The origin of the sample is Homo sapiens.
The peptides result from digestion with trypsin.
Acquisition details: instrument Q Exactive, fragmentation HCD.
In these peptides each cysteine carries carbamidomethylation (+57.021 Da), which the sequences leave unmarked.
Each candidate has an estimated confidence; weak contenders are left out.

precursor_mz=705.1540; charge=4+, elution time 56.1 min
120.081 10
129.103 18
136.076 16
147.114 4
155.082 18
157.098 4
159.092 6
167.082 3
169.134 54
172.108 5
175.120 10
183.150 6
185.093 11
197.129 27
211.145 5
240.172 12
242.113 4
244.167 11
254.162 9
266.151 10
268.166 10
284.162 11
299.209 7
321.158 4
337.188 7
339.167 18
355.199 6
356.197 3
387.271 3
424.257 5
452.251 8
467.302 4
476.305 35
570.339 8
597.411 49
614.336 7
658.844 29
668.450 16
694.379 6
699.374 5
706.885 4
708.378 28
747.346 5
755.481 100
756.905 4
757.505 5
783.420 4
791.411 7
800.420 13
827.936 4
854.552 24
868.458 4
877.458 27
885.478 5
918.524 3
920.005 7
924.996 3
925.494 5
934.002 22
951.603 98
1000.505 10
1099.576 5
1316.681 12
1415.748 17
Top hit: STKPRPPPGPWDVPSPGLPVSAPILVR, 0.99
Mods: none
Monoisotopic mass: 2816.5701 Da
Error: +5.9 ppm
Share of listed intensity explained: 82%
Organism: Homo sapiens
Neutral mass: 2816.587 Da
Termini: one end was not made by the enzyme
Stretches of unproven order: S1-R5, P6-G9, P10-D12, P16-G17, P23-I24, L25-V26
Explained peaks:
y1: 175.120
y3: 387.271
y5: 597.411
y5 2+: 299.209
y6: 668.450
y7: 755.481
y8: 854.552
y9: 951.603
y9 2+: 476.305
b5: 570.339
b9: 918.524
b12: 1316.681
b12 2+: 658.844
b13: 1415.748
b13 2+: 708.378
b14 2+: 756.905
b15 2+: 800.420
b17 2+: 877.458
b18 2+: 934.002
y9-H2O 2+: 467.302
b13-H2O 2+: 699.374
b15-H2O 2+: 791.411
b17-H2O 2+: 868.458
b18-H2O 2+: 924.996
b18-NH3 2+: 925.494
int PG: 155.082
int PS-CO: 157.098
int PS-H2O: 167.082
int VP-CO: 169.134
int LP-CO: 183.150
int PS: 185.093
int VP: 197.129
int LP: 211.145
int SPG: 242.113
int PR: 254.162
int VPS-H2O: 266.151
int PGL: 268.166
int VPS: 284.162
int PSPG: 339.167
int SPGL: 355.199
int PSPGL: 452.251